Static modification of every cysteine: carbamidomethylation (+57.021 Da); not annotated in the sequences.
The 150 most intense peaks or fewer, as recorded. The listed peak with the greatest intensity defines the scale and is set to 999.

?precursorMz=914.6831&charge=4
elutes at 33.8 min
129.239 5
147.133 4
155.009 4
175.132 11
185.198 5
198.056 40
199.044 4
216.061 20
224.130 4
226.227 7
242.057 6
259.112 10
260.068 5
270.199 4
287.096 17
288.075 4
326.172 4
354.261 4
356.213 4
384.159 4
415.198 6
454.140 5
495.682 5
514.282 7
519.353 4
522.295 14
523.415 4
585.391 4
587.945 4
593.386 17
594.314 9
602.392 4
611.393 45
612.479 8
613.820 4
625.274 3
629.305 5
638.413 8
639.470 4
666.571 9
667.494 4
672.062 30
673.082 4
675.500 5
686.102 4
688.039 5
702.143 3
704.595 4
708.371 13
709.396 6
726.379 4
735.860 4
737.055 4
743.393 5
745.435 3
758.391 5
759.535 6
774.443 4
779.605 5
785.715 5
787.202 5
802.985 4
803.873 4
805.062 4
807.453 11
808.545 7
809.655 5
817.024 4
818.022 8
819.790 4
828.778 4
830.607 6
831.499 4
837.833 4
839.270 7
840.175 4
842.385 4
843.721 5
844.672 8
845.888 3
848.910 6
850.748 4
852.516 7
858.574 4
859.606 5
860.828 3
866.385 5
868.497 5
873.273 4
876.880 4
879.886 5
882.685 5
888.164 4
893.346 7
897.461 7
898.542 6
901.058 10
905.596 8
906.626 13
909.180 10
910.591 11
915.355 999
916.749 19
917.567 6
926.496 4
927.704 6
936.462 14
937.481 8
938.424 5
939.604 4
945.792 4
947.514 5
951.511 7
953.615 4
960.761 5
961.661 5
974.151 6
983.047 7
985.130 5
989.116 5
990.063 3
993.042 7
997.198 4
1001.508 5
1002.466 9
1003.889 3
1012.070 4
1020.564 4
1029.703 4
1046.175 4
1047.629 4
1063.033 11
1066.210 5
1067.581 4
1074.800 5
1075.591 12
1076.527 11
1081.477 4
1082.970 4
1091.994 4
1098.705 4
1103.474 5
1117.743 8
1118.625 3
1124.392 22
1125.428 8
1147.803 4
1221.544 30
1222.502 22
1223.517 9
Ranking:
1. GSAAPSPTVRPPDEPPMSSGADTTQPGMEVDAPHLR - possible
Observed mass: 3654.703 Da
Fragment matches: 1221.544 -> y11, 522.295 -> y4, 936.462 -> y8, 708.371 -> y6, 807.453 -> y7, 937.481 -> y8 isotope, 1103.474 -> b23(2+)

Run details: Synthetic tryptic peptides representing human proteins were made in pools of about 1,000 peptides and measured by LC-MS/MS. Runs differ by peptide pool and by fragmentation method (HCD, CID, ETD, EThCD), to build a spectral library for deep-learning spectrum prediction. Recorded for this sample: run type: standard; material: synthetic tryptic peptide pool. The mass spectrometer used was Orbitrap Fusion ETD, with HCD as the fragmentation method. No biological sample was used; the peptides were synthesised.